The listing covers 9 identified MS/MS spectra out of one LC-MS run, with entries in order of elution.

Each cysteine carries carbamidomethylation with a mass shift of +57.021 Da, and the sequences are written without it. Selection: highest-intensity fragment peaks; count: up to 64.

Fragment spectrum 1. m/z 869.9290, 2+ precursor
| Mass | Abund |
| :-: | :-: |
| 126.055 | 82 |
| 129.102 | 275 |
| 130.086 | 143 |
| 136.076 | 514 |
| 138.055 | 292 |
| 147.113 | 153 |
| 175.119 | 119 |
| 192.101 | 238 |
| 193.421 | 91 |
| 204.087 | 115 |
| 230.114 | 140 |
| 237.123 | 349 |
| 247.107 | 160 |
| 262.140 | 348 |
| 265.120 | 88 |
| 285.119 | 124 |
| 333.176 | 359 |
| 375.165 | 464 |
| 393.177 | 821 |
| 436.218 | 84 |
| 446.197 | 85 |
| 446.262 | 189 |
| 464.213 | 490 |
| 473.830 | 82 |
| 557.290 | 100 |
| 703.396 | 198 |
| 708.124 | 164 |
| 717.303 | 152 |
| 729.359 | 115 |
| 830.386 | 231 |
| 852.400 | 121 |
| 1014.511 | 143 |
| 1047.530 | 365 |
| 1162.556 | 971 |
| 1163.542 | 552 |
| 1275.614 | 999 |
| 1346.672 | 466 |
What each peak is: y1 at 147.113, y2 at 262.140, y3 at 333.176, y4 at 446.262, y6 at 703.396, y9 at 1047.530, y10 at 1162.556, y12 at 1346.672, b2 at 265.120, b3 at 393.177, b4 at 464.213, y1-H2O at 129.102, y1-NH3 at 130.086, y5-H2O at 557.290, y13-NH3++ at 729.359, b2-H2O at 247.107, b3-H2O at 375.165, a2 at 237.123, a4 at 436.218, internal TQ at 230.114, imm Y at 136.076
Putative peptide: YTQAIDSEQKEIADK
Conf.: secure

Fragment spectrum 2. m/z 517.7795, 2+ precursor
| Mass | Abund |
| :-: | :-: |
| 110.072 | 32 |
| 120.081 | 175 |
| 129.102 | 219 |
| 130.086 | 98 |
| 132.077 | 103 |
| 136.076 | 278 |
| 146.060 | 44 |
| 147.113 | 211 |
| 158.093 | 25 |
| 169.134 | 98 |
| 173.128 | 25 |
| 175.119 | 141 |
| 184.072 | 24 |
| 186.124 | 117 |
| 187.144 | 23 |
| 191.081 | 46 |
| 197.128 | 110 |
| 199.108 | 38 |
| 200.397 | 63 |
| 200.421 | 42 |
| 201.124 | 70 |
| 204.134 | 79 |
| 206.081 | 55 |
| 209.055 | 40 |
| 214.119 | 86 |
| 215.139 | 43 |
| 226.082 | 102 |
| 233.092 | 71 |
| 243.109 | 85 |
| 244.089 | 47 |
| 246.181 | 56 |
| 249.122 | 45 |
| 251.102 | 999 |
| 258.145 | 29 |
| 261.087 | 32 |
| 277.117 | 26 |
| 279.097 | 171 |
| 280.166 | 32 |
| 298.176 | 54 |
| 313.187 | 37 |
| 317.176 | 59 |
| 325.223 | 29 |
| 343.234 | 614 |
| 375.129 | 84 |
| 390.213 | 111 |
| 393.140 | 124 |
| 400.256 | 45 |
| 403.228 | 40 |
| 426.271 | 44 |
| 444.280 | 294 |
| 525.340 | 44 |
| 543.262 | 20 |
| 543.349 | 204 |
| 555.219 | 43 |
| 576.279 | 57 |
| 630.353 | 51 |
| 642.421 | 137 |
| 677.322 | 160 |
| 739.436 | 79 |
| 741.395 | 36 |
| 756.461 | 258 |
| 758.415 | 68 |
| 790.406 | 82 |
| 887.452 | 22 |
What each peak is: y1 at 147.113, y2 at 246.181, y3 at 343.234, y4 at 444.280, y5 at 543.349, y6 at 642.421, y7 at 756.461, b2 at 279.097, b3 at 393.140, y1-H2O at 129.102, y1-NH3 at 130.086, y3-H2O at 325.223, y4-H2O at 426.271, y5-H2O at 525.340, y7-NH3 at 739.436, b2-H2O at 261.087, b3-H2O at 375.129, a2 at 251.102, internal PV-CO at 169.134, internal VT-CO at 173.128, internal NV-CO at 186.124, internal PV at 197.128, internal TP at 199.108, internal VT at 201.124, internal NV at 214.119, internal VTP-H2O at 280.166, internal VTP at 298.176, internal NVV at 313.187, imm Y at 136.076
Putative peptide: DYNVVTPVK
Conf.: secure

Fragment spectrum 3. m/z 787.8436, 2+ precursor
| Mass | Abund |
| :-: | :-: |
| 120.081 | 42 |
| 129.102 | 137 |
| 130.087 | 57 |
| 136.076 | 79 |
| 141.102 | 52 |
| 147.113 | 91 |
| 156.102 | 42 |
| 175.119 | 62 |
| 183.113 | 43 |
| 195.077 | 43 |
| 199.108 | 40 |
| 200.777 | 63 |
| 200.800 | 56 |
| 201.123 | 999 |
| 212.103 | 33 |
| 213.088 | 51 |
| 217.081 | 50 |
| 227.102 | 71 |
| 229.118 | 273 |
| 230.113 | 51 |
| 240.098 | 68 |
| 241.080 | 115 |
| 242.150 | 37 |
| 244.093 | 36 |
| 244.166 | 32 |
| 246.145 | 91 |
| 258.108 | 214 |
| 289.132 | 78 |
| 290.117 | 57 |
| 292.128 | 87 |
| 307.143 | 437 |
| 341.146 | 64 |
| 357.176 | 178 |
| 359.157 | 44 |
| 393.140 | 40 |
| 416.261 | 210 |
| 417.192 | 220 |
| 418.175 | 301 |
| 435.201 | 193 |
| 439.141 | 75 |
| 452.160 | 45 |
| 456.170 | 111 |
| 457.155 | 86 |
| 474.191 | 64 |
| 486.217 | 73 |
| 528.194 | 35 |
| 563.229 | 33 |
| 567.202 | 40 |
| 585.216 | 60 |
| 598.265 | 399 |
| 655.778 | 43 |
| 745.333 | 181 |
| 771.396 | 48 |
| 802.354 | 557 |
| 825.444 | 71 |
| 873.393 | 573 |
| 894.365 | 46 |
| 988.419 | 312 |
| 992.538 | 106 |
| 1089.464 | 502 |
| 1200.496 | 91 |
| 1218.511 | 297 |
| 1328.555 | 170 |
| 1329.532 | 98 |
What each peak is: y1 at 147.113, y2 at 307.143, y3 at 435.201, y4 at 598.265, y5 at 745.333, y6 at 802.354, y7 at 873.393, y8 at 988.419, y9 at 1089.464, y10 at 1218.511, b2 at 229.118, b3 at 357.176, b4 at 486.217, y1-H2O at 129.102, y1-NH3 at 130.087, y2-H2O at 289.132, y2-NH3 at 290.117, y3-H2O at 417.192, y3-NH3 at 418.175, y10-H2O at 1200.496, y11-H2O at 1328.555, y11-NH3 at 1329.532, a2 at 201.123, internal TD at 217.081, internal QE-CO at 230.113, internal QE-H2O at 240.098, internal IQ at 242.150, internal DAG at 244.093, internal QE at 258.108, internal YQ at 292.128, internal QET-H2O at 341.146, internal QET at 359.157, internal YQC at 452.160, imm F at 120.081, imm Y at 136.076
Putative peptide: DIQETDAGFYQCK
Conf.: secure

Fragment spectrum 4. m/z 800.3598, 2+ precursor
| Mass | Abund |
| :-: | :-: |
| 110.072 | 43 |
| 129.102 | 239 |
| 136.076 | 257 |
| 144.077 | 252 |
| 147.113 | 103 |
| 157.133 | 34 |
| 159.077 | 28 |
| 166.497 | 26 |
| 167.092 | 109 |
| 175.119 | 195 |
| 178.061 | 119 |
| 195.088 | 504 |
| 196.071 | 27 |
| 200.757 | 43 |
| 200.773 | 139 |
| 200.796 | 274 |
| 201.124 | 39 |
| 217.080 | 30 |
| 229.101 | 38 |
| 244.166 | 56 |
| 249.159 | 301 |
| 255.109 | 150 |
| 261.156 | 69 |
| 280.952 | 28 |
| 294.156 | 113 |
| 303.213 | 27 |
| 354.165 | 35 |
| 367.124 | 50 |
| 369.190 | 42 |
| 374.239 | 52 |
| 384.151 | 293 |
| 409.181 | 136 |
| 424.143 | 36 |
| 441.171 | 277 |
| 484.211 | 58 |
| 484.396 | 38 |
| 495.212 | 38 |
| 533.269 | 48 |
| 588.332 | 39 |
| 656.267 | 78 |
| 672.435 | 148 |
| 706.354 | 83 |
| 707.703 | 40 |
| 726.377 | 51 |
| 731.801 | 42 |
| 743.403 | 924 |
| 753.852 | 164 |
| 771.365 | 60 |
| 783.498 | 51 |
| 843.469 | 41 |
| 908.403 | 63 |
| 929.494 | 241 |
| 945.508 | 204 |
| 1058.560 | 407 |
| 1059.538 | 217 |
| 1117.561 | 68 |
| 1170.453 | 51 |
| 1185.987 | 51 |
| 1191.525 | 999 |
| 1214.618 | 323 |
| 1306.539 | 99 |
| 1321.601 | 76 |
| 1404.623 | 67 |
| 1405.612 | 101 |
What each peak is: y1 at 175.119, y6 at 706.354, y8 at 908.403, y11 at 1191.525, y12 at 1306.539, y13 at 1405.612, b2 at 195.088, b3 at 294.156, b4 at 409.181, a2 at 167.092, imm H at 110.072
Putative peptide: GHVDPGESDMESALR
Conf.: probable

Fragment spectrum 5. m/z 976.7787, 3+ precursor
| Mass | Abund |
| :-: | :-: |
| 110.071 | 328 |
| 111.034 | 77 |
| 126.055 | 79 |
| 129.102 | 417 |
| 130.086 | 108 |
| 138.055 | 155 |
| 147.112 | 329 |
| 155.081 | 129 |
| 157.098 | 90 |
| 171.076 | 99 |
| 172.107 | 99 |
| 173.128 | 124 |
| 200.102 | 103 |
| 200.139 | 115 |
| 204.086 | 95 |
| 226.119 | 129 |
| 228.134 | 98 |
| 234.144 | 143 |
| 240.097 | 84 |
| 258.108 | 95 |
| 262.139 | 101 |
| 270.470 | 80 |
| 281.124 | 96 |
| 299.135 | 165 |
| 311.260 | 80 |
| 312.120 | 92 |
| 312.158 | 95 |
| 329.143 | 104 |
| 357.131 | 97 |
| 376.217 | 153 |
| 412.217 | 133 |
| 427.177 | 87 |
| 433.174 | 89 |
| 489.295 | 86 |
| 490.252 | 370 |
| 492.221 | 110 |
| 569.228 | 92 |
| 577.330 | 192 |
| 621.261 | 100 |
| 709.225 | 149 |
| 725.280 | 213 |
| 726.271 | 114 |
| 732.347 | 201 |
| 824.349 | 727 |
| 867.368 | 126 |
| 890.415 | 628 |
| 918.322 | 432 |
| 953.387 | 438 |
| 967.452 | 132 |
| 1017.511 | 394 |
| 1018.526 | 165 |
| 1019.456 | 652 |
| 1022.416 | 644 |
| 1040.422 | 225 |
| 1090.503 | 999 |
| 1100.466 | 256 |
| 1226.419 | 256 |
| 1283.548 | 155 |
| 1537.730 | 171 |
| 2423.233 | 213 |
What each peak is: y1 at 147.112, y2 at 262.139, y4 at 490.252, y6 at 732.347, y8 at 890.415, y9 at 1019.456, y10 at 1090.503, b6 at 725.280, b7 at 824.349, b8 at 953.387, b9 at 1040.422, y1-H2O at 129.102, y1-NH3 at 130.086, b4-NH3++ at 240.097, b9-H2O at 1022.416, internal NI-CO at 200.139, internal NI at 228.134, internal QE at 258.108, internal DNV at 329.143, imm H at 110.071
Putative peptide: HQETDNVESLENTNNIAESANQDIDK
Conf.: probable

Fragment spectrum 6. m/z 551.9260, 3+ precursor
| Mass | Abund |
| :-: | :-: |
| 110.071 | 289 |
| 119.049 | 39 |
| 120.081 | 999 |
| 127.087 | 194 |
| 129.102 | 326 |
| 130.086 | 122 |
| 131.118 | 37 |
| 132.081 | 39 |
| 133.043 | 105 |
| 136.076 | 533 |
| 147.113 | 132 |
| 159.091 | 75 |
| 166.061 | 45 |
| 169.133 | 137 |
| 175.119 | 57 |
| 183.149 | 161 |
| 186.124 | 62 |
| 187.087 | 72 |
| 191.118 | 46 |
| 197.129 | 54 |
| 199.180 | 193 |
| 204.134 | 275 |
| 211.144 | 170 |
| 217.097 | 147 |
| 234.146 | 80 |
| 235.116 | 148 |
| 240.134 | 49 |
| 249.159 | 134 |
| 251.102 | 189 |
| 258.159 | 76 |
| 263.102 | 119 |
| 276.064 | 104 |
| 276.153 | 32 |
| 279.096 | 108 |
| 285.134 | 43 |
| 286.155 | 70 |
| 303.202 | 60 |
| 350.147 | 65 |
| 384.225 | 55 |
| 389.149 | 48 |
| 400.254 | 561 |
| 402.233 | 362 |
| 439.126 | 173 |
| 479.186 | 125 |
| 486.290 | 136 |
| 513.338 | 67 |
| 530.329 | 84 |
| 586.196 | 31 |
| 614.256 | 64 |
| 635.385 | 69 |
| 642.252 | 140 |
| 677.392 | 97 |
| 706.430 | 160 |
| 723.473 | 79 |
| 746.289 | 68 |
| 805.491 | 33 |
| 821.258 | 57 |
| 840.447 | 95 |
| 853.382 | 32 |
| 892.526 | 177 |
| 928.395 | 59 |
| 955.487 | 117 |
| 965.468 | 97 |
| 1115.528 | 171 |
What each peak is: y1 at 147.113, y2 at 234.146, y4 at 402.233, y5 at 530.329, y6 at 677.392, y7 at 840.447, y8 at 955.487, y9 at 1115.528, b2 at 263.102, y1-H2O at 129.102, y1-NH3 at 130.086, y4-H2O at 384.225, internal LCD at 389.149, internal CDY at 439.126, internal CDYF at 586.196, imm F at 120.081, imm C(cam) at 133.043, imm Y at 136.076
Putative peptide: FDYLCDYFKPASK
Conf.: secure
Probably mixed in: VWPHDEYPLIPVGK (3+, m/z 550.63): y2 at 204.134, b2 at 286.155, y3 at 303.202, y4 at 400.254, y5 at 513.338, y7 at 723.473

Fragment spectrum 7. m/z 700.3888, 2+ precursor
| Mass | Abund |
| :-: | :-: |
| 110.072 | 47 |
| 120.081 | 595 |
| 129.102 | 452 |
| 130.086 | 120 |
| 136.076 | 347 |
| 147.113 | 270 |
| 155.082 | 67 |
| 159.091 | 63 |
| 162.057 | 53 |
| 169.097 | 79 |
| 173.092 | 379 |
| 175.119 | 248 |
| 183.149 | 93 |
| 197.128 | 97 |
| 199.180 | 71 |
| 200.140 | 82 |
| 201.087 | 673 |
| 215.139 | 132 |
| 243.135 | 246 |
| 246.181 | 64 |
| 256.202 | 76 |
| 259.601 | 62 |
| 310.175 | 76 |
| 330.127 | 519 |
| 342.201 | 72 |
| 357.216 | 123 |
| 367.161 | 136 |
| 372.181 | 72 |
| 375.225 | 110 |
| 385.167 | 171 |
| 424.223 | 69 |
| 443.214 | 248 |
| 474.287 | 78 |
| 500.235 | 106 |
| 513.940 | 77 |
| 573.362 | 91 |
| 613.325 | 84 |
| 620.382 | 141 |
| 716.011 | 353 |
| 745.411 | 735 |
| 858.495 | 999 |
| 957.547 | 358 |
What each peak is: y1 at 147.113, y2 at 246.181, y3 at 375.225, y4 at 474.287, y5 at 573.362, y7 at 745.411, y8 at 858.495, b2 at 201.087, b3 at 330.127, b4 at 443.214, y1-H2O at 129.102, y1-NH3 at 130.086, y3-H2O at 357.216, a2 at 173.092, internal EL-CO at 215.139, internal EL at 243.135, internal ELV at 342.201
Putative peptide: AEELVLGDVVEVK
Conf.: secure

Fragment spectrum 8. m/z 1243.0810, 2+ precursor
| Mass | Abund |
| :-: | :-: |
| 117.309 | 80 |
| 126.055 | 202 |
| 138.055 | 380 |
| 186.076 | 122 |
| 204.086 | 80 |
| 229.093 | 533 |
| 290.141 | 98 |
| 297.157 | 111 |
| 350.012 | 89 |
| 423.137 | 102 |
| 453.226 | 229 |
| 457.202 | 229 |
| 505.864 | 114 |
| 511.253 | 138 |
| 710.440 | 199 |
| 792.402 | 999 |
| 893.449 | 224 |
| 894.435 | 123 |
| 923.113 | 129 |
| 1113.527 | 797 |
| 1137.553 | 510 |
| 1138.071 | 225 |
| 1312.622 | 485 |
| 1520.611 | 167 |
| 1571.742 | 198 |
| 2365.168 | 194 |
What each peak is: y3 at 453.226, y6 at 792.402, y7 at 893.449, y9 at 1113.527, y11 at 1312.622, y13 at 1571.742, b2 at 229.093, b4 at 457.202
Putative peptide: NNLDVTQEMQAQGYTPIEMFR
Conf.: probable

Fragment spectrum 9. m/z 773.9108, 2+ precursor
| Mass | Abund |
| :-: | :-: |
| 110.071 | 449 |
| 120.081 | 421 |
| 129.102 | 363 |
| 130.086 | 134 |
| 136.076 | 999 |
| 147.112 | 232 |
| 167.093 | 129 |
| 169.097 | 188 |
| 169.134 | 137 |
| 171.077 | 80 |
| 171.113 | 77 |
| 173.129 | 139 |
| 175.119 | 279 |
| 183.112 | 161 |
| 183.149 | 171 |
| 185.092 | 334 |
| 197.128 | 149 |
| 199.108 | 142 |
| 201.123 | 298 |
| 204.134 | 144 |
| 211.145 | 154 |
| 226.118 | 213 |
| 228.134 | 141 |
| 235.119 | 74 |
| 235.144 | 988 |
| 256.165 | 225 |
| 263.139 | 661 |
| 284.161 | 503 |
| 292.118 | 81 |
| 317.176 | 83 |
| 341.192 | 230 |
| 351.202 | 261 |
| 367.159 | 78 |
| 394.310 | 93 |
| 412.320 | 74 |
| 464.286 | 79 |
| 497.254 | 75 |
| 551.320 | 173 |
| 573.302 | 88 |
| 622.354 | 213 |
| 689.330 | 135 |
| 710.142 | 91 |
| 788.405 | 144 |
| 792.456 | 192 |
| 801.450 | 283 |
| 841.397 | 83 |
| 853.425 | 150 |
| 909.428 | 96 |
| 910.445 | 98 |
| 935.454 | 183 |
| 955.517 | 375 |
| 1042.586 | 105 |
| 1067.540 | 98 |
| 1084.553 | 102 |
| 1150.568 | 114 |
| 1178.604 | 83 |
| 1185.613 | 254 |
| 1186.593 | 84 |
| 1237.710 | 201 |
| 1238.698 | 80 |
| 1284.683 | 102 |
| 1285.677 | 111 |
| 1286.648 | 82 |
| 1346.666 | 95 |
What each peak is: y1 at 147.112, y2 at 204.134, y3 at 351.202, y4 at 464.286, y5 at 551.320, y6 at 622.354, y8 at 792.456, y9 at 955.517, y10 at 1084.553, y11 at 1185.613, y12 at 1284.683, b2 at 263.139, y1-H2O at 129.102, y1-NH3 at 130.086, y10-NH3 at 1067.540, b11-H2O at 1178.604, a2 at 235.144, internal GI at 171.113, internal VT-CO at 173.129, internal VT-H2O at 183.112, internal VT at 201.123, imm F at 120.081, imm Y at 136.076, y12 13C at 1285.677
Putative peptide: YVVTEYGIASLFGK
Conf.: secure

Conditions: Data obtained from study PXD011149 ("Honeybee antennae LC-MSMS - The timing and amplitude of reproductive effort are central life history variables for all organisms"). Sample from Apis mellifera. Nurse bee antennae homogenized in liquid nitrogen, urea/thiourea/CHAPS lysis, trypsin digestion, high pH reversed-phase fractionation into 7 fractions; nano-LC-MS/MS on Q Exactive HF with EASY-nLC 1200; label-free quantification in PEAKS. The digesting enzyme was trypsin.